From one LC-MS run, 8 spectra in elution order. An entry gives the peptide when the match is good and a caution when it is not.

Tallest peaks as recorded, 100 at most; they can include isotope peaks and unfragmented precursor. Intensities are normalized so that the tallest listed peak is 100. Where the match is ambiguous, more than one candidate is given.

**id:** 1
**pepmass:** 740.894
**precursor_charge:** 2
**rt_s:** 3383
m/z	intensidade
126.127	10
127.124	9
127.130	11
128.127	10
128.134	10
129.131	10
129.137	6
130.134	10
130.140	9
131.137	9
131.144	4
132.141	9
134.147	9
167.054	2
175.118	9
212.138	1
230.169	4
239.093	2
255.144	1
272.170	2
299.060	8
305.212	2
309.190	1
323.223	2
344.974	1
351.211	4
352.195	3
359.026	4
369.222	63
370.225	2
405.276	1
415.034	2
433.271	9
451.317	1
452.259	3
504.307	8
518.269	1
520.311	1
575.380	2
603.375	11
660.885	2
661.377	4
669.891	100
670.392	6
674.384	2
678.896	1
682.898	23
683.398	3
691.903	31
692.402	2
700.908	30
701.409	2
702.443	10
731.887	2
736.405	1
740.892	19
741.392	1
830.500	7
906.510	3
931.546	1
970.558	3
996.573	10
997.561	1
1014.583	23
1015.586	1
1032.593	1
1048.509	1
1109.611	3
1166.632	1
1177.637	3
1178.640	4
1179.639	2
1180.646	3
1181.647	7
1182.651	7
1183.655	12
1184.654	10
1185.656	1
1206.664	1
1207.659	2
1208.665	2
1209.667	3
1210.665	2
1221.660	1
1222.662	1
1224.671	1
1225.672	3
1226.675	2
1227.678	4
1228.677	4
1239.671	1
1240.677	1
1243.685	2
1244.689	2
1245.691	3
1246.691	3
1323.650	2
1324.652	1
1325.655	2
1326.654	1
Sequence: (tmtpro)-QAVVQTT(ph)PPR
Certainty: 99%
Mods: a TMTpro tag on the N-terminus and phosphorylation on T7; Calculated monoisotopic mass: 1479.7771 Da; Matched intensity: 51%; Backbone bonds with an ion: 9 of 9; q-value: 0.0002
Labelled peaks: {"369.22": "y_3", "691.90": "precursor-H3PO4++", "1014.58": "b_7-H3PO4", "740.89": "precursor++", "127.13": "reporter ion", "603.38": "b_3", "129.13": "reporter ion", "702.44": "b_4", "126.13": "reporter ion", "128.13": "reporter ion", "130.13": "reporter ion", "128.13": "reporter ion", "134.15": "reporter ion", "131.14": "reporter ion", "127.12": "reporter ion", "132.14": "reporter ion", "130.14": "reporter ion", "433.27": "b_1", "175.12": "y_1", "504.31": "b_2", "830.50": "b_5", "129.14": "reporter ion", "351.21": "y_3-H2O", "131.14": "reporter ion", "352.20": "y_3-NH3", "452.26": "y_4-H3PO4", "370.23": "y_3 M+1", "692.40": "precursor-H3PO4++ M+1", "731.89": "precursor-H2O++", "272.17": "y_2", "305.21": "cleaved tag", "575.38": "a_3", "1015.59": "b_7-H3PO4 M+1", "405.28": "a_1", "931.55": "b_6", "741.39": "precursor++ M+1", "255.14": "y_2-NH3", "1048.51": "y_9"}

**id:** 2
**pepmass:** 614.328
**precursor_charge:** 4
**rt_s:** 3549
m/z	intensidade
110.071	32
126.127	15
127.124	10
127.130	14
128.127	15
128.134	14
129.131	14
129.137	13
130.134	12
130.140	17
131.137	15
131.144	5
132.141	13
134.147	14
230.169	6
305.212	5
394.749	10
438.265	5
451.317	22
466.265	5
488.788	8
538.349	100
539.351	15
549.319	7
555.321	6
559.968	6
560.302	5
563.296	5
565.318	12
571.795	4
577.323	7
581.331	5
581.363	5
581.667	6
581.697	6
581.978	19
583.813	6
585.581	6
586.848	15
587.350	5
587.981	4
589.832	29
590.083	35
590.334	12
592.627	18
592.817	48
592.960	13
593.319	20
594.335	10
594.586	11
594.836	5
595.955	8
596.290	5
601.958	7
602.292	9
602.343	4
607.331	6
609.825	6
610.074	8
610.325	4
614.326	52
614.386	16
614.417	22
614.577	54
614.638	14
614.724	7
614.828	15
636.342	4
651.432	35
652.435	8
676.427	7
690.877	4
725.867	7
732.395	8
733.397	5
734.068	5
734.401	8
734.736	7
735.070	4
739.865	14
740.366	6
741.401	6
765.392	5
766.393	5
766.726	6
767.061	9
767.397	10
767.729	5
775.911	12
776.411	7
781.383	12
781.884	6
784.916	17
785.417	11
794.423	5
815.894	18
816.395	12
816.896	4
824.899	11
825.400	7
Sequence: (tmtpro)-SANPTRPSS(ph)PVTSHISK(tmtpro)
Certainty: 90%
Close rivals: (tmtpro)-SANPTRPS(ph)SPVTSHISK(tmtpro) 5%
Localization is not certain.
Mods: a TMTpro tag on the N-terminus, phosphorylation on S9 and a TMTpro tag on K17; Calculated monoisotopic mass: 2453.2925 Da; Matched intensity: 68%; Backbone bonds with an ion: 9 of 16; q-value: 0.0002
Labelled peaks under the best match: {"538.35": "y_2", "614.58": "precursor++++ M+1", "614.33": "precursor++++", "592.82": "b_9-H3PO4++", "651.43": "y_3", "590.08": "precursor-H3PO4++++ M+1", "110.07": "immonium H", "589.83": "precursor-H3PO4++++", "451.32": "y_1", "593.32": "b_9-H3PO4++ M+1", "784.92": "b_13-H3PO4++", "130.14": "reporter ion", "131.14": "reporter ion", "128.13": "reporter ion", "586.85": "y_8++", "126.13": "reporter ion", "614.83": "precursor++++ M+2", "539.35": "y_2 M+1", "127.13": "reporter ion", "128.13": "reporter ion", "129.13": "reporter ion", "134.15": "reporter ion", "739.87": "b_11++", "129.14": "reporter ion", "132.14": "reporter ion", "130.13": "reporter ion", "590.33": "precursor-H3PO4++++ M+2", "781.38": "b_12-H2O++", "824.90": "b_13-H2O++", "785.42": "b_13-H3PO4++ M+1", "127.12": "reporter ion", "394.75": "y_4++", "602.29": "b_14+++ M+1", "652.44": "y_3 M+1", "488.79": "y_6++", "610.07": "precursor-NH3++++", "577.32": "b_3", "601.96": "b_14+++", "825.40": "b_13-H2O++ M+1", "741.40": "b_12-H3PO4++", "609.83": "precursor-H2O++++", "740.37": "b_11++ M+1", "781.88": "b_12-H2O++ M+1", "587.35": "y_8++ M+1", "305.21": "cleaved tag", "131.14": "reporter ion", "438.27": "y_5++", "466.27": "b_6++", "690.88": "b_11-H3PO4++", "610.33": "precursor-NH3++++ M+1"}

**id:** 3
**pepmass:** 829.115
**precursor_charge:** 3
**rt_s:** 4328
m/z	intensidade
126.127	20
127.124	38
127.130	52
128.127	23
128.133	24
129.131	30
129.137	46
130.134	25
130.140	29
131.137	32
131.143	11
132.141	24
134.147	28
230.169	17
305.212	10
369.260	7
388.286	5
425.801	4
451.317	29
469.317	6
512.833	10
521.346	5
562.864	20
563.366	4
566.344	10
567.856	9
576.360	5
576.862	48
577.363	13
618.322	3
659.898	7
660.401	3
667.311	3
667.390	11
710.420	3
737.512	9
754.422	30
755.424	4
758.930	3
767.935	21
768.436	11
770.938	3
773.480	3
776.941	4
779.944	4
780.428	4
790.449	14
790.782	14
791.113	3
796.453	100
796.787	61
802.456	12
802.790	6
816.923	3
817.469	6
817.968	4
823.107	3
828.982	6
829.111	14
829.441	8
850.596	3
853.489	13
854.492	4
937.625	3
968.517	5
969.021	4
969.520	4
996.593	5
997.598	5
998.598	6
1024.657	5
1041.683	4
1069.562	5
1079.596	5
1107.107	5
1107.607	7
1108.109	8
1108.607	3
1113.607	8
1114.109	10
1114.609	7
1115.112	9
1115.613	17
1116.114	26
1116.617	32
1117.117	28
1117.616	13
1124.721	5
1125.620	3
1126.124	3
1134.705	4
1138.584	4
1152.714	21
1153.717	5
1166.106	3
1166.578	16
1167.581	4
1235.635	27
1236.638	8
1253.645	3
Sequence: (tmtpro)-K(tmtpro)LSSQPS(ph)TDVSTDK(tmtpro)
Certainty: 99%
Mods: a TMTpro tag on the N-terminus, a TMTpro tag on K1, phosphorylation on S7 and a TMTpro tag on K14; Calculated monoisotopic mass: 2484.3294 Da; Matched intensity: 72%; Backbone bonds with an ion: 12 of 13; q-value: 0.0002
Labelled peaks: {"796.45": "precursor-H3PO4+++", "796.79": "precursor-H3PO4+++ M+1", "127.13": "reporter ion", "576.86": "b_5++", "129.14": "reporter ion", "127.12": "reporter ion", "131.14": "reporter ion", "754.42": "y_4", "129.13": "reporter ion", "130.14": "reporter ion", "451.32": "y_1", "134.15": "reporter ion", "1235.64": "y_9-H3PO4", "130.13": "reporter ion", "128.13": "reporter ion", "132.14": "reporter ion", "128.13": "reporter ion", "767.94": "b_9-H3PO4++", "1152.71": "b_5", "126.13": "reporter ion", "829.11": "precursor+++", "853.49": "y_5", "577.36": "b_5++ M+1", "131.14": "reporter ion", "667.39": "y_3", "768.44": "b_9-H3PO4++ M+1", "305.21": "cleaved tag", "512.83": "b_4++", "566.34": "y_2", "567.86": "b_5-H2O++", "737.51": "b_1", "1236.64": "y_9-H3PO4 M+1", "829.44": "precursor+++ M+1", "369.26": "b_1++", "659.90": "b_7-H3PO4++", "817.47": "b_10-H3PO4++", "469.32": "b_3++", "1124.72": "a_5", "1024.66": "b_4", "1069.56": "y_7", "968.52": "y_6", "1153.72": "b_5 M+1", "755.42": "y_4 M+1", "1134.71": "b_5-H2O", "1138.58": "y_8-H3PO4", "854.49": "y_5 M+1", "817.97": "b_10-H3PO4++ M+1", "969.52": "y_6 M+1", "425.80": "b_2++", "710.42": "b_8-H3PO4++", "667.31": "y_9++", "937.63": "b_3", "660.40": "b_7-H3PO4++ M+1", "618.32": "y_9-H3PO4++", "850.60": "b_2", "816.92": "b_9++", "823.11": "precursor-H2O+++"}

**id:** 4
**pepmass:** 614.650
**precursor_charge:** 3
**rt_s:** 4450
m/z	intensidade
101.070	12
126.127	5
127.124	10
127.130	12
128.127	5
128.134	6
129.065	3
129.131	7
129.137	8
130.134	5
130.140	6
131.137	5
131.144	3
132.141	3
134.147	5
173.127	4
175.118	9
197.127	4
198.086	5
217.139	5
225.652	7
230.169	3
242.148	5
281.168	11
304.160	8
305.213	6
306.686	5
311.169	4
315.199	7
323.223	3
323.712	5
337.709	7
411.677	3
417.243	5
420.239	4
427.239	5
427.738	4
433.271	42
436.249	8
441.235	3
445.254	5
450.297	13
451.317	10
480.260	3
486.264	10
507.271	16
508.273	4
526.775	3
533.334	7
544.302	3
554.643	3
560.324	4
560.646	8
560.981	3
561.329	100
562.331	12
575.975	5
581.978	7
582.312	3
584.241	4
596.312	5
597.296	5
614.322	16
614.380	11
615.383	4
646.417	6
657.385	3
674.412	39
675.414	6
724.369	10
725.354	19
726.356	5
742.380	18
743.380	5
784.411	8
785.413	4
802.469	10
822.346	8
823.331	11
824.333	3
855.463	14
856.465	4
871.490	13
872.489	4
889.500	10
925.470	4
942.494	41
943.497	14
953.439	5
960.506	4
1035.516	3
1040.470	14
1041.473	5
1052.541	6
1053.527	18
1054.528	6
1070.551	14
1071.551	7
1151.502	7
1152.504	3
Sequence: (tmtpro)-QQIQSIQQS(ph)IER
Certainty: 99%
Mods: a TMTpro tag on the N-terminus and phosphorylation on S9; Calculated monoisotopic mass: 1840.9369 Da; Matched intensity: 65%; Backbone bonds with an ion: 9 of 11; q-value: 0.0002
Labelled peaks: {"561.33": "b_2", "433.27": "b_1", "942.49": "y_8-H3PO4", "674.41": "b_3", "742.38": "y_6-H3PO4", "1070.55": "y_9-H3PO4", "943.50": "y_8-H3PO4 M+1", "855.46": "y_7-H3PO4", "1040.47": "y_8", "871.49": "b_5-H2O", "127.13": "reporter ion", "562.33": "b_2 M+1", "101.07": "immonium Q", "823.33": "y_6-NH3", "889.50": "b_5", "802.47": "b_4", "127.12": "reporter ion", "486.26": "y_4-H3PO4", "175.12": "y_1", "129.14": "reporter ion", "304.16": "y_2", "822.35": "y_6-H2O", "1071.55": "y_9-H3PO4 M+1", "129.13": "reporter ion", "1151.50": "y_9-NH3", "533.33": "a_2", "646.42": "a_3", "675.41": "b_3 M+1", "130.14": "reporter ion", "305.21": "cleaved tag", "128.13": "reporter ion", "242.15": "internal QI", "131.14": "reporter ion", "417.24": "y_3", "743.38": "y_6-H3PO4 M+1", "126.13": "reporter ion", "1041.47": "y_8 M+1", "134.15": "reporter ion", "130.13": "reporter ion", "953.44": "y_7", "128.13": "reporter ion", "872.49": "b_5-H2O M+1", "584.24": "y_4", "856.47": "y_7-H3PO4 M+1", "132.14": "reporter ion", "411.68": "y_6-H2O++", "657.39": "b_3-NH3", "544.30": "b_2-NH3", "131.14": "reporter ion", "1152.50": "y_9-NH3 M+1", "824.33": "y_6-NH3 M+1"}

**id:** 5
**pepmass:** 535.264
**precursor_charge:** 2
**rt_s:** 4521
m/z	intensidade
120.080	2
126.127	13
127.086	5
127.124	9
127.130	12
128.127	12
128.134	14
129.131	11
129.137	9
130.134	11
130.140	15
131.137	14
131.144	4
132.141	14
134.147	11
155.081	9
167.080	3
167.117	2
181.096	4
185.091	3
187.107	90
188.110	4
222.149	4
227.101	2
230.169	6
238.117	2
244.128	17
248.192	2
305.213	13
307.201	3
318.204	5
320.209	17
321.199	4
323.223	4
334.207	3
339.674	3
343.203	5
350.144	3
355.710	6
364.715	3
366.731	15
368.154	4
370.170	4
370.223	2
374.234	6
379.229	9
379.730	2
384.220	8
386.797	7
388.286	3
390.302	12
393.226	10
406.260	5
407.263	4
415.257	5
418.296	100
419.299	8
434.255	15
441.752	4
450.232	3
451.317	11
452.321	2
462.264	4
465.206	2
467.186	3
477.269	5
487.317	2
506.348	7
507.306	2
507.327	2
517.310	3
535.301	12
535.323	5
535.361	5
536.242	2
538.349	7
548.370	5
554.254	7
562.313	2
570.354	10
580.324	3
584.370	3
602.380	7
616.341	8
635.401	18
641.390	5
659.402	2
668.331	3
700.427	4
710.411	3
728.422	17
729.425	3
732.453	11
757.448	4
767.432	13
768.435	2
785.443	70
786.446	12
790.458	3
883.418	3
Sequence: (tmtpro)-LPSGS(ph)GPA
Certainty: 85%
Close rivals: (tmtpro)-LPS(ph)GSGPA 10%
Localization is not certain.
Mods: a TMTpro tag on the N-terminus and phosphorylation on S5; Calculated monoisotopic mass: 1068.5177 Da; Matched intensity: 61%; Backbone bonds with an ion: 5 of 7; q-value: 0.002
Labelled peaks under the best match: {"418.30": "b_1", "187.11": "y_2", "785.44": "b_6-H3PO4", "728.42": "b_5-H3PO4", "244.13": "y_3", "130.14": "reporter ion", "132.14": "reporter ion", "131.14": "reporter ion", "128.13": "reporter ion", "126.13": "reporter ion", "305.21": "cleaved tag", "128.13": "reporter ion", "390.30": "a_1", "127.13": "reporter ion", "786.45": "b_6-H3PO4 M+1", "130.13": "reporter ion", "134.15": "reporter ion", "129.13": "reporter ion", "155.08": "internal GP", "127.12": "reporter ion", "129.14": "reporter ion", "419.30": "b_1 M+1", "602.38": "b_3", "554.25": "y_7-H3PO4", "127.09": "internal GP-CO", "641.39": "b_4-H2O", "370.17": "y_5-H3PO4", "131.14": "reporter ion", "188.11": "y_2 M+1", "167.08": "internal PS-H2O", "729.43": "b_5-H3PO4 M+1", "584.37": "b_3-H2O", "883.42": "b_6", "185.09": "internal PS", "659.40": "b_4"}

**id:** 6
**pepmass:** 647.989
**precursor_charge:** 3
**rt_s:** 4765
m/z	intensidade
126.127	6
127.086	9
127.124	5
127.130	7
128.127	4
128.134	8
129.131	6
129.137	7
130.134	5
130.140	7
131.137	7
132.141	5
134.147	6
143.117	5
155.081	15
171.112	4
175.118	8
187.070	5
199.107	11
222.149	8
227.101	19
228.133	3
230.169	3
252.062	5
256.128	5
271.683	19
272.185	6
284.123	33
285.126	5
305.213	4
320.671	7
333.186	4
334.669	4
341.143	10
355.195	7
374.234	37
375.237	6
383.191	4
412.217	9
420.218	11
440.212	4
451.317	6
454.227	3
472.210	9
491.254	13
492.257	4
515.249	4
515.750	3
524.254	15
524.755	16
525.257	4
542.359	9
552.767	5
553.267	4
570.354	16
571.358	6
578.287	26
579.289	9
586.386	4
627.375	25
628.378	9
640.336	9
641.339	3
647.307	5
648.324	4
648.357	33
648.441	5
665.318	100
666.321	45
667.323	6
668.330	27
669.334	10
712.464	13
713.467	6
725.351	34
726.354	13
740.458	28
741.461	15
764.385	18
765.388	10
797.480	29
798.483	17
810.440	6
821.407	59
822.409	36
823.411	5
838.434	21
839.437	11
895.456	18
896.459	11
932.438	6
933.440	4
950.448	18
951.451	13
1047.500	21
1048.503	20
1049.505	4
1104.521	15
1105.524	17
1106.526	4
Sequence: (tmtpro)-S(ph)PVGLGPEGVSSASSAR
Certainty: 99%
Mods: a TMTpro tag on the N-terminus and phosphorylation on S1; Calculated monoisotopic mass: 1940.9529 Da; Matched intensity: 84%; Backbone bonds with an ion: 14 of 16; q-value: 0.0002
Labelled peaks: {"665.32": "y_7", "821.41": "y_9", "666.32": "y_7 M+1", "822.41": "y_9 M+1", "725.35": "b_4", "284.12": "internal GPE", "797.48": "b_6-H3PO4", "740.46": "b_5-H3PO4", "668.33": "b_3", "578.29": "y_6", "627.38": "b_4-H3PO4", "1047.50": "y_11", "838.43": "b_5", "1048.50": "y_11 M+1", "227.10": "internal PE", "950.45": "y_10", "895.46": "b_6", "764.39": "y_8", "798.48": "b_6-H3PO4 M+1", "1105.52": "y_12 M+1", "570.35": "b_3-H3PO4", "524.76": "y_11++ M+1", "741.46": "b_5-H3PO4 M+1", "1104.52": "y_12", "524.25": "y_11++", "155.08": "internal GP", "951.45": "y_10 M+1", "491.25": "y_5", "726.35": "b_4 M+1", "839.44": "b_5 M+1", "896.46": "b_6 M+1", "420.22": "y_4", "199.11": "internal PE-CO", "765.39": "y_8 M+1", "669.33": "b_3 M+1", "341.14": "internal GPEG", "579.29": "y_6 M+1", "640.34": "a_3", "628.38": "b_4-H3PO4 M+1", "127.09": "internal GP-CO", "472.21": "b_1", "128.13": "reporter ion", "175.12": "y_1", "130.14": "reporter ion", "127.13": "reporter ion", "129.14": "reporter ion", "131.14": "reporter ion", "667.32": "y_7 M+2", "932.44": "y_10-H2O", "810.44": "a_5", "126.13": "reporter ion", "129.13": "reporter ion", "571.36": "b_3-H3PO4 M+1", "134.15": "reporter ion", "127.12": "reporter ion", "285.13": "internal GPE M+1", "187.07": "internal EG", "132.14": "reporter ion", "823.41": "y_9 M+2", "130.13": "reporter ion", "552.77": "y_12++", "143.12": "internal GL-CO", "383.19": "internal PEGV", "1049.51": "y_11 M+2", "933.44": "y_10-H2O M+1", "128.13": "reporter ion", "305.21": "cleaved tag", "333.19": "y_3", "492.26": "y_5 M+1", "171.11": "internal GL", "553.27": "y_12++ M+1", "515.25": "y_11-H2O++", "525.26": "y_11++ M+2", "1106.53": "y_12 M+2", "641.34": "a_3 M+1", "515.75": "y_11-H2O++ M+1", "228.13": "internal GLG"}

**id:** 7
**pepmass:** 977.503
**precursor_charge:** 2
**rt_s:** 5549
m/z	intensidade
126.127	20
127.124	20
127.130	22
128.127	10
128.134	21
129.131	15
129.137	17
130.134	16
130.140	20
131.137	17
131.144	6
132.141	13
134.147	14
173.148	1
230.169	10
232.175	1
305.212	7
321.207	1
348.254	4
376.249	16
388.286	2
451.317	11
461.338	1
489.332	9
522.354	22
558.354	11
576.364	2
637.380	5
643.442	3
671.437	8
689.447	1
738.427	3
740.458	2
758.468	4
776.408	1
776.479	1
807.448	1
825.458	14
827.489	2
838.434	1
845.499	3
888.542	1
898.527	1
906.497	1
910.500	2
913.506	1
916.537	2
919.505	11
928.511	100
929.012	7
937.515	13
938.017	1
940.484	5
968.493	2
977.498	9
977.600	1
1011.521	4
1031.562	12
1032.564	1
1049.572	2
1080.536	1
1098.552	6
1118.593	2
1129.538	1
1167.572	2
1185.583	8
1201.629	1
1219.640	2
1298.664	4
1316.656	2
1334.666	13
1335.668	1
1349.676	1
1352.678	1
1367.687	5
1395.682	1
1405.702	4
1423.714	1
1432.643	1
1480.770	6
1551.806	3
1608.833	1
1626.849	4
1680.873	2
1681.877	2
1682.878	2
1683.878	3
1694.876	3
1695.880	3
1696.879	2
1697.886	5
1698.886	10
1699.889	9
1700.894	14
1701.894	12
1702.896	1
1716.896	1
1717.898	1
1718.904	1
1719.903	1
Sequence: (tmtpro)-ALS(ph)LSSADSTDAK(tmtpro)
Certainty: 70%
Close rivals: (tmtpro)-ALSLS(ph)SADSTDAK(tmtpro) 25%
Localization is not certain.
Labelled peaks under the best match: {"928.51": "precursor-H3PO4++", "522.35": "y_2", "127.13": "reporter ion", "128.13": "reporter ion", "126.13": "reporter ion", "130.14": "reporter ion", "127.12": "reporter ion", "129.14": "reporter ion", "131.14": "reporter ion", "130.13": "reporter ion", "376.25": "b_1", "129.13": "reporter ion", "134.15": "reporter ion", "825.46": "y_5", "132.14": "reporter ion", "1334.67": "b_11-H3PO4", "1031.56": "b_8-H3PO4", "451.32": "y_1", "558.35": "b_3-H3PO4", "128.13": "reporter ion", "977.50": "precursor++", "489.33": "b_2", "671.44": "b_4-H3PO4", "1185.58": "y_9", "929.01": "precursor-H3PO4++ M+1", "305.21": "cleaved tag", "131.14": "reporter ion", "1480.77": "y_12-H3PO4", "1098.55": "y_8", "637.38": "y_3", "940.48": "y_6", "1367.69": "y_11-H3PO4", "758.47": "b_5-H3PO4", "1298.66": "y_10", "348.25": "a_1", "1011.52": "y_7", "1405.70": "b_12-H3PO4", "738.43": "y_4", "845.50": "b_6-H3PO4", "916.54": "b_7-H3PO4", "968.49": "precursor-H2O++", "1219.64": "b_10-H3PO4", "1167.57": "y_9-H2O", "1118.59": "b_9-H3PO4", "461.34": "a_2", "1335.67": "b_11-H3PO4 M+1", "1129.54": "b_8", "807.45": "y_5-H2O", "1432.64": "b_11", "838.43": "b_5-H2O", "1080.54": "y_8-H2O", "1032.56": "b_8-H3PO4 M+1"}

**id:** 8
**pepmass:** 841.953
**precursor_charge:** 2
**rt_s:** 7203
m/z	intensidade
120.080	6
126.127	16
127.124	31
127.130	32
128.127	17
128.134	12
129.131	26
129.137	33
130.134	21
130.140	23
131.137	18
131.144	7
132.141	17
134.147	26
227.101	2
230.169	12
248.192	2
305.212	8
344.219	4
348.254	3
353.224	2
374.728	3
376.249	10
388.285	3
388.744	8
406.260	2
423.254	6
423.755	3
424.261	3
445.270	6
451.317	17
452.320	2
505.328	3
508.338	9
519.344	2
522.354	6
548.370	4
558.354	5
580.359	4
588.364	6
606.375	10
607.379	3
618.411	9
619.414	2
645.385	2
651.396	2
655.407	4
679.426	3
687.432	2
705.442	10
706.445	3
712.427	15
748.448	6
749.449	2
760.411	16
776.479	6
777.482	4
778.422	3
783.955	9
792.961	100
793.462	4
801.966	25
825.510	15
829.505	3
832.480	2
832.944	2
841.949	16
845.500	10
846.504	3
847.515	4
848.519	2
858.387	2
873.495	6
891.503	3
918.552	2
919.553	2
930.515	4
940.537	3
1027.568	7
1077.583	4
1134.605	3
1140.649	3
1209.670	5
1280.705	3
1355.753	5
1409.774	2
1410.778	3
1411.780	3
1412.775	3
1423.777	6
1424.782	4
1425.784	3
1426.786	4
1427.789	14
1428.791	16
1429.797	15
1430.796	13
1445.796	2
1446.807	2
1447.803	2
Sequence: (tmtpro)-AS(ph)LSDIGFGK(tmtpro)
Certainty: 99%
Mods: a TMTpro tag on the N-terminus, phosphorylation on S2 and a TMTpro tag on K10; Calculated monoisotopic mass: 1681.8937 Da; Matched intensity: 64%; Backbone bonds with an ion: 9 of 9; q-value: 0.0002
Labelled peaks: {"792.96": "precursor-H3PO4++", "129.14": "reporter ion", "127.13": "reporter ion", "127.12": "reporter ion", "129.13": "reporter ion", "134.15": "reporter ion", "130.14": "reporter ion", "130.13": "reporter ion", "131.14": "reporter ion", "132.14": "reporter ion", "128.13": "reporter ion", "451.32": "y_1", "841.95": "precursor++", "126.13": "reporter ion", "760.41": "b_5-H3PO4", "712.43": "y_4", "825.51": "y_5", "128.13": "reporter ion", "376.25": "b_1", "508.34": "y_2", "305.21": "cleaved tag", "131.14": "reporter ion", "1027.57": "y_7", "445.27": "b_2-H3PO4", "873.50": "b_6-H3PO4", "120.08": "immonium F", "558.35": "b_3-H3PO4", "1209.67": "y_9-H3PO4", "655.41": "y_3", "930.52": "b_7-H3PO4", "793.46": "precursor-H3PO4++ M+1", "1077.58": "b_8-H3PO4", "940.54": "y_6", "348.25": "a_1", "1140.65": "y_8", "1134.61": "b_9-H3PO4", "858.39": "b_5", "832.94": "precursor-H2O++", "645.39": "b_4-H3PO4", "452.32": "y_1 M+1"}

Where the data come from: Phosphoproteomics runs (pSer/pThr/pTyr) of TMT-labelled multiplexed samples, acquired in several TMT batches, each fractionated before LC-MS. Sample details: fraction: 5. Protease used: trypsin. MS2 fragmentation method: HCD.